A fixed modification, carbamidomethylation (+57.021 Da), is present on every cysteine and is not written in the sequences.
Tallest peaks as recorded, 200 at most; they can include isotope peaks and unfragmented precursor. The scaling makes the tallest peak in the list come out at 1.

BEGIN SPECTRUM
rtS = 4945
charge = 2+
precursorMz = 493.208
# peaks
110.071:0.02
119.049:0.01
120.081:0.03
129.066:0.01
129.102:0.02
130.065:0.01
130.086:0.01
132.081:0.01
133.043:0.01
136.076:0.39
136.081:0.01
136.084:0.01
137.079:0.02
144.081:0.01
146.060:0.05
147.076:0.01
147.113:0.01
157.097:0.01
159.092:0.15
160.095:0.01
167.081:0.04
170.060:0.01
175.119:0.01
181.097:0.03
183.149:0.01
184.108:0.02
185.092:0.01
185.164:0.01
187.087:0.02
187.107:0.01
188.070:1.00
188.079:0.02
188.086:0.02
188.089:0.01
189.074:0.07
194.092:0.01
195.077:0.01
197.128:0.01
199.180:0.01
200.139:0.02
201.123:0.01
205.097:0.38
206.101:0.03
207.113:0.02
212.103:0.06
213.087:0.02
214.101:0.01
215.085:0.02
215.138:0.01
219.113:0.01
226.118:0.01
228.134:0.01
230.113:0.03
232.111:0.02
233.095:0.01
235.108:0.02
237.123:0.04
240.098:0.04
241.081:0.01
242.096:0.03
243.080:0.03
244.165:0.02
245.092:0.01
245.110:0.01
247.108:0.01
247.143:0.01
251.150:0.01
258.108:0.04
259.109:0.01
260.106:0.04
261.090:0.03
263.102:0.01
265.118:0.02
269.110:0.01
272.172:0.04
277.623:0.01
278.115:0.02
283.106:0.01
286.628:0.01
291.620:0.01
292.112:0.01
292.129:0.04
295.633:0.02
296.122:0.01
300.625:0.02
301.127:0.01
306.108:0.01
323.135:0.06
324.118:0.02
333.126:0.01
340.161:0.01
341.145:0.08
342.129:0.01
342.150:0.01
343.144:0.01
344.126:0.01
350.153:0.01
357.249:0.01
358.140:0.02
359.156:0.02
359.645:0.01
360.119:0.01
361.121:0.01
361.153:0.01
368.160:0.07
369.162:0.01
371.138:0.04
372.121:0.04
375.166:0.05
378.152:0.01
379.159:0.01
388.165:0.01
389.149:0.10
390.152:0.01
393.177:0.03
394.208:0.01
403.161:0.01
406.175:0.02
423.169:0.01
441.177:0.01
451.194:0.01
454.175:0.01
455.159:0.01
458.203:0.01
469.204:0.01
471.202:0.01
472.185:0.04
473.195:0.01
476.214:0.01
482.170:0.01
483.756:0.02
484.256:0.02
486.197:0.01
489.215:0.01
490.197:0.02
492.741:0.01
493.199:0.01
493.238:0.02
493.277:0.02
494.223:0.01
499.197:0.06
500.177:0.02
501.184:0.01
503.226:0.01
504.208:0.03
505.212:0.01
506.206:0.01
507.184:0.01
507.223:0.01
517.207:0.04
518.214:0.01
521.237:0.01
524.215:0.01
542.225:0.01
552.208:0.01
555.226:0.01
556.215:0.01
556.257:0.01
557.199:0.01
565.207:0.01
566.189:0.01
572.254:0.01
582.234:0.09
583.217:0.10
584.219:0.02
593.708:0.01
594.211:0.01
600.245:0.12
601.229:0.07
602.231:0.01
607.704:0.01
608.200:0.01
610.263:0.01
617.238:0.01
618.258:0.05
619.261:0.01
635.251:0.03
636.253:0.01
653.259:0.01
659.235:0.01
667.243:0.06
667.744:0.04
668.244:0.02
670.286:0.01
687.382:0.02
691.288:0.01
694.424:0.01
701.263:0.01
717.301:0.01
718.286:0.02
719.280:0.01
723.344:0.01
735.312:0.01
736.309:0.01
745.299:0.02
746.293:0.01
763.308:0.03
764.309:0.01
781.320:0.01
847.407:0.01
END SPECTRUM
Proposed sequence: QMEQTYW
Match confidence: firm, 98%
Formula: C44H60N10O14S
Monoisotopic mass: 984.4011 Da
Bonds covered: 5 of 6
Taxon: Homo sapiens
Precursor neutral mass: 984.401 Da
Order not shown by the fragments: Q1-M2
Assigned peaks:
205.097	y1
368.160	y2
469.204	y3
260.106	b2
389.149	b3
517.207	b4
618.258	b5
781.320	b6
187.087	y1-H2O
451.194	y3-H2O
242.096	b2-H2O
243.080	b2-NH3
371.138	b3-H2O
372.121	b3-NH3
499.197	b4-H2O
500.177	b4-NH3
600.245	b5-H2O
601.229	b5-NH3
763.308	b6-H2O
232.111	a2
361.153	a3
489.215	a4
341.145	int. EQT-H2O
359.156	int. EQT
375.166	int. QTY-H2O
393.177	int. QTY
490.197	int. MEQT
136.076	Y immonium
159.092	W immonium
137.079	Y immonium+i
160.095	W immonium+i
206.101	y1+i
342.150	int. EQT-H2O+i
369.162	y2+i
390.152	b3+i
501.184	b4-NH3+i
518.214	b4+i
602.231	b5-NH3+i
619.261	b5+i
764.309	b6-H2O+i

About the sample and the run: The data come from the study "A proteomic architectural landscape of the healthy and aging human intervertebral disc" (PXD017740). The sample was sourced from Homo sapiens. Pulverised disc tissue extracted with 4M GuHCl, ethanol precipitated, reduced/alkylated, trypsin/LysC digested, high-pH reversed-phase fractionated into 4 fractions; nanoLC C18 50 cm, Orbitrap Fusion Lumos, positive DDA, HCD, label-free MaxQuant LFQ. Proteolysis: trypsin. For these measurements the instrument was Orbitrap Fusion Lumos and fragmentation was done by HCD.